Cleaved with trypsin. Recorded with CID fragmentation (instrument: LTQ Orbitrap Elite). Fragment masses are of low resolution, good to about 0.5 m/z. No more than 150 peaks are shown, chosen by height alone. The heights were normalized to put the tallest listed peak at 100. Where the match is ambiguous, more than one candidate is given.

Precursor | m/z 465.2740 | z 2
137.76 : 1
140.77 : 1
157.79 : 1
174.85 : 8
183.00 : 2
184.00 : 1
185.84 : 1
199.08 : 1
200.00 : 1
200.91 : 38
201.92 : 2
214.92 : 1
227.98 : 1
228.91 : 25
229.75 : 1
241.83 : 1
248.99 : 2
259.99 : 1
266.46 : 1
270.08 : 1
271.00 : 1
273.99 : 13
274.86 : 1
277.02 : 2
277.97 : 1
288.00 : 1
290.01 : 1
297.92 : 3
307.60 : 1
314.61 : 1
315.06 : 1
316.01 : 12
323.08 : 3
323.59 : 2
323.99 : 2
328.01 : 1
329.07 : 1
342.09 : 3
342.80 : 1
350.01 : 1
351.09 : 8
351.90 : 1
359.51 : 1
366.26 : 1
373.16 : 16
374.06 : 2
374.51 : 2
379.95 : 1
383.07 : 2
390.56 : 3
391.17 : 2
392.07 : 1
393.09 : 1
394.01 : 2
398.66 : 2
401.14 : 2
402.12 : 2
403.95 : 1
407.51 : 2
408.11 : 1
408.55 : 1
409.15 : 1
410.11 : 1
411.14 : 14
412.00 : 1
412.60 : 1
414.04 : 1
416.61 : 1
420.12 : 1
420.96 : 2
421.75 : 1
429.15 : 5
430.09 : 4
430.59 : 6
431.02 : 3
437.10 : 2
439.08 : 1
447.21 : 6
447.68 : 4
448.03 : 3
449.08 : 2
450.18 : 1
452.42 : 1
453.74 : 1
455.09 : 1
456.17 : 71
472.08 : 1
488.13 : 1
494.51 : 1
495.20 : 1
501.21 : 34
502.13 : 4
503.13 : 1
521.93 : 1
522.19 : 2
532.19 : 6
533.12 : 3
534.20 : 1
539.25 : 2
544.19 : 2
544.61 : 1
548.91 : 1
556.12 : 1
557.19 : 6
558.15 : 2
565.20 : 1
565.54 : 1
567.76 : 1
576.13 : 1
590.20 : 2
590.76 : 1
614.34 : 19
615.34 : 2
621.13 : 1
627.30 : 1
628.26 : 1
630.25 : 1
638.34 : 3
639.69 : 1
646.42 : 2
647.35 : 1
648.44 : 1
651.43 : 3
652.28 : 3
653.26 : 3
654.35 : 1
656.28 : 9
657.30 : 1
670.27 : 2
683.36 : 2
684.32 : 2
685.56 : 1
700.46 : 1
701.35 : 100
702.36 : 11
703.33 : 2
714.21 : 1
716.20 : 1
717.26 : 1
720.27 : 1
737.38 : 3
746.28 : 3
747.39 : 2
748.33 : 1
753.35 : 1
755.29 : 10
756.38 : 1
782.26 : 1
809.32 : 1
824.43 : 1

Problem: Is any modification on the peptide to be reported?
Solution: No, none.

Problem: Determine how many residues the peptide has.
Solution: 8 residues long.

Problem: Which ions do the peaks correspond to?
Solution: y(2) +VR 273.99; y(3) +V 373.16; y(4) +Q 501.21; y(5) +L 614.34; y(6) +S 701.35; y(6)++ 351.09; b(2) +DL 228.91; b(3) +S 316.01; b(4) +L 429.15; b(5) +Q 557.19; b(6) +V 656.28; b(7) +V 755.29; y(6)-NH3 684.32; b(4)-H2O 411.14; b(6)-H2O 638.34; b(7)-H2O 737.38; a(2) 200.91; parent-H2O++ 456.17; y(3) 13C 374.06; b(4)-H2O 13C 412.00; y(4) 13C 502.13; b(5) 13C 558.15; y(5) 13C 615.34; b(6) 13C 657.30; y(6) 13C 702.36; b(7) 13C 756.38

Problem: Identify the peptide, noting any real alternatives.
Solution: DLSLQVVR
Conf.: 99%

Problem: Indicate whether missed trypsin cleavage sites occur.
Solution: None were missed.

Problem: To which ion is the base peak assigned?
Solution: The signal at m/z 701.35 corresponds to y(6), namely the last 6 residues (SLQVVR), charge 1+.